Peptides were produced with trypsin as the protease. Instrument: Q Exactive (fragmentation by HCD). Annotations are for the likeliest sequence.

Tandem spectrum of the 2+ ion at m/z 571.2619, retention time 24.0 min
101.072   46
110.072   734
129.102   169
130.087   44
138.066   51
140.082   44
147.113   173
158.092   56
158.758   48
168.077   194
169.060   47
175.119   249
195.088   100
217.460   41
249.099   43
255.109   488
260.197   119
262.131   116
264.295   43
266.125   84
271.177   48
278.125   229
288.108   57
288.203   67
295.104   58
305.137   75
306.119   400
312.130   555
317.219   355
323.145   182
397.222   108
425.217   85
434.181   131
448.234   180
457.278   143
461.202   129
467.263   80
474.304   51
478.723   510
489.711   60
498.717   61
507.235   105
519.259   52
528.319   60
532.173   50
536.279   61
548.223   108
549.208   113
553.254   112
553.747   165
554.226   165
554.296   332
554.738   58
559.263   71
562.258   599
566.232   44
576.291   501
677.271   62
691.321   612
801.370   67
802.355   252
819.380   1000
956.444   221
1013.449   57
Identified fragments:
m/z 175.119: y1
m/z 288.203: y2
m/z 448.234: y3
m/z 576.291: y4
m/z 691.321: y5
m/z 819.380: y6
m/z 956.444: y7
m/z 478.723: y7²⁺
m/z 507.235: y8²⁺
m/z 323.145: b3
m/z 566.232: b5
m/z 271.177: y2-NH3
m/z 559.263: y4-NH3
m/z 801.370: y6-H2O
m/z 802.355: y6-NH3
m/z 498.717: y8-NH3²⁺
m/z 168.077: b2-H2O
m/z 169.060: b2-NH3
m/z 305.137: b3-H2O
m/z 306.119: b3-NH3
m/z 434.181: b4-NH3
m/z 548.223: b5-H2O
m/z 549.208: b5-NH3
m/z 677.271: b6-NH3
m/z 101.072: a1
m/z 158.092: a2
m/z 562.258: parent-H2O²⁺
m/z 195.088: GH internal
m/z 266.125: HQ internal
m/z 110.072: imm(H)
Best hit: QGHQDQC(cam)IR (99%)
PTMs: carbamidomethylation on C7
Precursor mass error: -0.2 ppm
Cleavages seen: 8 of 8
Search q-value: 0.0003
Neutral mass: 1140.509 Da